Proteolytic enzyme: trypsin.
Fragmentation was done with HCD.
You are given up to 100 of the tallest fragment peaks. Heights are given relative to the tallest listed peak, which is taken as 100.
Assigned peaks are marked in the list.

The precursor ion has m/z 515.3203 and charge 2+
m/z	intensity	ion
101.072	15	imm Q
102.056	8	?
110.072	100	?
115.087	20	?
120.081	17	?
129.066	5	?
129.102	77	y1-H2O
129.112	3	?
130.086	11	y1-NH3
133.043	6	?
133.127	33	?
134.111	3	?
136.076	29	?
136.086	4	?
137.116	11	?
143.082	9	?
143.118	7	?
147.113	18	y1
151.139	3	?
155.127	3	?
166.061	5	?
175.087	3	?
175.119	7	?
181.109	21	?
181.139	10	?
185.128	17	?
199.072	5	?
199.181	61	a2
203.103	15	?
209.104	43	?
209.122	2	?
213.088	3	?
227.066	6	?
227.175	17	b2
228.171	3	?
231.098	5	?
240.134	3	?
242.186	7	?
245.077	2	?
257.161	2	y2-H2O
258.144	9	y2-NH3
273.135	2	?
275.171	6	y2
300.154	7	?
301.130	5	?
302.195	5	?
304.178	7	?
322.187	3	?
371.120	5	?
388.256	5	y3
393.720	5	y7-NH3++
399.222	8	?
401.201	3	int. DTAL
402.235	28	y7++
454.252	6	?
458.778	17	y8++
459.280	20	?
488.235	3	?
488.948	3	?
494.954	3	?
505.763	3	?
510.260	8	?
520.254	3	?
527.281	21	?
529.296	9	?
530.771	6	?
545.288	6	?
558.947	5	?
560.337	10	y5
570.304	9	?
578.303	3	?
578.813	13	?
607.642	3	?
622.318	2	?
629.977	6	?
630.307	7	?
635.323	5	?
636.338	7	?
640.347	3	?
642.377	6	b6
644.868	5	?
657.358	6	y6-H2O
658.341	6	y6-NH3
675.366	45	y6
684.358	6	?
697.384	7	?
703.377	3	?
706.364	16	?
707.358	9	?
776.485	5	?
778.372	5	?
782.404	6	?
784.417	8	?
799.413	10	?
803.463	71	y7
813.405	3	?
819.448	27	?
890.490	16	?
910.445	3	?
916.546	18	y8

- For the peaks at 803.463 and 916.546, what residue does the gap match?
  It works out to 113.083, which fits leucine or isoleucine (L/I) (residue mass 113.084).

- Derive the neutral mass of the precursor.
  1028.626 Da, the result of (m/z minus 1.00728) times 2.

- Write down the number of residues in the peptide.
  9 residues in total.

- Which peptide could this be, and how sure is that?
  ILKDTALQK (almost certain)

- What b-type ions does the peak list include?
  b2 and b6.

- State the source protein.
  GATOR2 complex protein WDR59 (WDR59, Q6PJI9), residues 464 to 472.